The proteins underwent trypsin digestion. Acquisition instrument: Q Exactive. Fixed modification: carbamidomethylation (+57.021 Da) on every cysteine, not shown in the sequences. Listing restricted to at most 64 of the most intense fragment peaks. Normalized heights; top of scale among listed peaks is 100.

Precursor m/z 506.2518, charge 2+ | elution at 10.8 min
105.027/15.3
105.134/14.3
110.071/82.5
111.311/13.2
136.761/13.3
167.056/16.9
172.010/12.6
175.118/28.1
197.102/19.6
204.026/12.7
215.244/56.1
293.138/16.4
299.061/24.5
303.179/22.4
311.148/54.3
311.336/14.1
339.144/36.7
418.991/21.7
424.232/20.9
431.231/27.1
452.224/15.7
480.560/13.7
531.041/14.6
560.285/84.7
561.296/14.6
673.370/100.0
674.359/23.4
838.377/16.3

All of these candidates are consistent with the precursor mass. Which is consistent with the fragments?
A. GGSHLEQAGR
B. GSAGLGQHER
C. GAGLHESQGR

Which one? A, GGSHLEQAGR.

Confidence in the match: 0.99
Annotated peaks:
110.071 H immonium
175.118 y1
303.179 y3
311.148 a4
339.144 b4
424.232 a5
431.231 y4
452.224 b5
560.285 y5
673.370 y6